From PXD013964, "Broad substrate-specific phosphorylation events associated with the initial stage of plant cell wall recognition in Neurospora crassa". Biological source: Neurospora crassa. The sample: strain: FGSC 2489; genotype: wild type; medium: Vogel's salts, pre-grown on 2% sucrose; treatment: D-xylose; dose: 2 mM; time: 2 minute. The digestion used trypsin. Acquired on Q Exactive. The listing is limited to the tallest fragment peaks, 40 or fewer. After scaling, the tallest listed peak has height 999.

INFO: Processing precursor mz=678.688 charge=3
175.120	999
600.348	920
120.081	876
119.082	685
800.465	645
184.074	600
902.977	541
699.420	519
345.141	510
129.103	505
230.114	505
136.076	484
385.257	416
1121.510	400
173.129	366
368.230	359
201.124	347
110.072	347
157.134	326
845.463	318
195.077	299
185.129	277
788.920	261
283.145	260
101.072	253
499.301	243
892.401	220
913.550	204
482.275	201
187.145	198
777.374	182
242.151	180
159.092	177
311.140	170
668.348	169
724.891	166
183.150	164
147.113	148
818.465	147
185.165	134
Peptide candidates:
#1 TQDIQIVADDLTVTNPLR + a sodium ion in place of a proton (+21.982 Da) (site open) (0.90)
Taxon: Neurospora crassa
Peak assignments:
175.120	999 = y1
600.348	920 = y5
120.081	876 = unknown
119.082	685 = unknown
800.465	645 = y7
184.074	600 = unknown
902.977	541 = y16²⁺
699.420	519 = y6
345.141	510 = b3
129.103	505 = unknown
230.114	505 = b2
136.076	484 = unknown
385.257	416 = y3
1121.510	400 = b10
173.129	366 = int(TV-CO)
368.230	359 = y3-NH3
201.124	347 = int(TV)
110.072	347 = unknown
157.134	326 = unknown
845.463	318 = y15²⁺
195.077	299 = unknown
185.129	277 = unknown
788.920	261 = y14²⁺
283.145	260 = unknown
101.072	253 = immonium Q
499.301	243 = y4
892.401	220 = unknown
913.550	204 = y8
482.275	201 = y4-NH3
187.145	198 = unknown
777.374	182 = unknown
242.151	180 = int(IQ)
159.092	177 = unknown
311.140	170 = unknown
668.348	169 = y12²⁺
724.891	166 = y13²⁺
183.150	164 = unknown
147.113	148 = unknown
818.465	147 = unknown
185.165	134 = unknown